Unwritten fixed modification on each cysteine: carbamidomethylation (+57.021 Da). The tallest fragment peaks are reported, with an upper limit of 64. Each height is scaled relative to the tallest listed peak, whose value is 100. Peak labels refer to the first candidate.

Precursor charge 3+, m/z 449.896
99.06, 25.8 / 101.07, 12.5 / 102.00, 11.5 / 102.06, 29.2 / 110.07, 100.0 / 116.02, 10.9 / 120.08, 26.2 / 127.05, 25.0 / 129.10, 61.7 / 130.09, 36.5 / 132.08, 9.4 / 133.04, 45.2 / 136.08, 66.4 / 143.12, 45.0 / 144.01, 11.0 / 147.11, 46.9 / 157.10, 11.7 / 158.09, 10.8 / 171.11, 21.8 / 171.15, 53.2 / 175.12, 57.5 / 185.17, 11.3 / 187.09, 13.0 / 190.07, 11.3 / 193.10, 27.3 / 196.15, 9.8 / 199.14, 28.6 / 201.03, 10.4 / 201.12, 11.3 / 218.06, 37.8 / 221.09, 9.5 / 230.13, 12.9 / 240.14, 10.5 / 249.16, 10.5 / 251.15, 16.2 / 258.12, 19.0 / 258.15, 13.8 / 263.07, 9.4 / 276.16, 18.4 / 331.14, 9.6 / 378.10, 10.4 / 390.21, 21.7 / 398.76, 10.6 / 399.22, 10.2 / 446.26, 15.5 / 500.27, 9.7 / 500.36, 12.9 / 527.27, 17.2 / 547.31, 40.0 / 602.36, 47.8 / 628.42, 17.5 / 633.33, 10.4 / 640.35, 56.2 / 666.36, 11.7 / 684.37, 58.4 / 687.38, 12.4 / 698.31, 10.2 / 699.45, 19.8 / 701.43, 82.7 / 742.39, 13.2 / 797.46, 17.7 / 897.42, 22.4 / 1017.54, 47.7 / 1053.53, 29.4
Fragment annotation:
147.11: y1 +K
276.16: y2 +E
446.26: y4 +GI
547.31: y5 +T
684.37: y6 +H
797.46: y7 +L
1017.54: y9 +GY
218.06: b2 +CG
331.14: b3 +I
129.10: y1-H2O
130.09: y1-NH3
258.15: y2-H2O
666.36: y6-H2O
500.27: y9-H2O^2
133.04: a1
190.07: a2
102.06: imm. E
110.07: imm. H
136.08: imm. Y
Candidates, best first: {"CGIGYLHTGIEK": "firm, 99%"}
PTMs: only the fixed ones | Molecular formula: C59H94N16O18S | Calculated monoisotopic mass: 1346.6653 Da | Explained intensity: 42% | From protein: NADH-quinone oxidoreductase subunit D (nqo3, A0ABY3Z3V3) | Taxon: Streptomyces rimosus | Precursor neutral mass: 1346.666 Da | Residues the ladder does not order: C1-G2, G4-Y5, G9-I10

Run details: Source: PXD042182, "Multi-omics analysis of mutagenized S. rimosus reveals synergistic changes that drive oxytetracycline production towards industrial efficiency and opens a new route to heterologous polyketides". Sample species: Streptomyces rimosus subsp. rimosus. The sample: material: cells. The peptides result from digestion with trypsin. For these measurements the instrument was Q Exactive HF. Fragment m/z values are singly charged equivalents where a charge could be assigned, and as recorded otherwise.